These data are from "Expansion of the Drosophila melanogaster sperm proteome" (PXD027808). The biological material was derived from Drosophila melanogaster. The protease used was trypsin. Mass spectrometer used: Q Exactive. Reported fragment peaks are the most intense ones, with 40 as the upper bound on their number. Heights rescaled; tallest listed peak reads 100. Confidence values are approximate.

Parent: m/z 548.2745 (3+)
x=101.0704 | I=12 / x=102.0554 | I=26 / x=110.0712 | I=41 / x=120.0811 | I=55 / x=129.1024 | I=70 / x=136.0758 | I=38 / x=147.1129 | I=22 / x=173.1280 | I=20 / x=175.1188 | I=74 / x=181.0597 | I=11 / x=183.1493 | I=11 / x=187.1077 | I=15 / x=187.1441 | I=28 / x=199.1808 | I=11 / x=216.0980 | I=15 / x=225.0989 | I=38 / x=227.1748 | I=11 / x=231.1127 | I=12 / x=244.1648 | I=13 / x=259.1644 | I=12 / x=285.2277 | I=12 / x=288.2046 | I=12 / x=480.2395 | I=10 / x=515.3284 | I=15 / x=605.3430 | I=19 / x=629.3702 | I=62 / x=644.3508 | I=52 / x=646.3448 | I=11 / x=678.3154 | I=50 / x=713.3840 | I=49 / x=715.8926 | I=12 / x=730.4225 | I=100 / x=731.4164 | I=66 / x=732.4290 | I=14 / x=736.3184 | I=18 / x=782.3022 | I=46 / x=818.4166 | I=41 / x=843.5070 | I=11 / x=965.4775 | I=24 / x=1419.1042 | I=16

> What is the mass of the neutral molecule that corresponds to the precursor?
Taking the proton mass 1.00728 off the m/z and then multiplying by 3 gives 1641.802 Da.

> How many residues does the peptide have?
The peptide has 15 residues.

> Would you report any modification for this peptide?
Nope.

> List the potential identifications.
SHSQTDGSLTNNLLR
Match probability: 0.99

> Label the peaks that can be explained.
y6 = 730.4225 | y1 = 175.1188 | y5 = 629.3702 | b13++ = 678.3154 | b8-H2O = 782.3022 | imm(H) = 110.0712 | b2 = 225.0989 | int SQ = 216.0980 | y4 = 515.3284 | y2 = 288.2046 | imm(Q) = 101.0704 | int LL = 227.1748 | y7 = 843.5070 | int LL-CO = 199.1808

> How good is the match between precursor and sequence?
That is an error of -3.3 ppm, since the calculated m/z is 548.2763.